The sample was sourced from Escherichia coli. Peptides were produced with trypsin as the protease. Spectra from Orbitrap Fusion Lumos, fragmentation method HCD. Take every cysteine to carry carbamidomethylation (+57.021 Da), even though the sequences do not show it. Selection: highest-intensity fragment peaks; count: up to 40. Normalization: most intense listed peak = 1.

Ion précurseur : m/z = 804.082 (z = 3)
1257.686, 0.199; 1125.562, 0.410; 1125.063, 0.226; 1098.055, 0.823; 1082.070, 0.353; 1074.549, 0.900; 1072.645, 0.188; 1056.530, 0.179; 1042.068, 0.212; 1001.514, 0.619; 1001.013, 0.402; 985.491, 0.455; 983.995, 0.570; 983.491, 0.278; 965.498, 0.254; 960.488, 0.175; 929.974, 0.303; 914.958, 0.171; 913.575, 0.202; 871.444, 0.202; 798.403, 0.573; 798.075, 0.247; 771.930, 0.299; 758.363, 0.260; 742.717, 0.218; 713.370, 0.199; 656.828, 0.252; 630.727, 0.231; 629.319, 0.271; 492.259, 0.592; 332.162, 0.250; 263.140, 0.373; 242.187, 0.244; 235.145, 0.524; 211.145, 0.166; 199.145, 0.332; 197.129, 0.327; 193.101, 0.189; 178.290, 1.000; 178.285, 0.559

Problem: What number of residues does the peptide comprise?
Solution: 20 residues long.

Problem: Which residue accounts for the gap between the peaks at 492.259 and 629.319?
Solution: A gap of 137.060 fits histidine (H), residue mass 137.059.

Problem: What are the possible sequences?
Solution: SPFIHQQFAQQLNIEHPYGR (confidence 0.90)

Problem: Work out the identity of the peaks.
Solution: 492.259: y4 | 798.403: p-NH3+++ | 983.995: y16++ M+1 | 985.491: b8 | 983.491: y16++ | 629.319: y5 | 758.363: y6 | 656.828: b11++ | 332.162: b3 | 798.075: p-H2O+++ | 742.717: y18+++ | 871.444: y7 | 713.370: b12++ | 1056.530: b9 | 914.958: y15++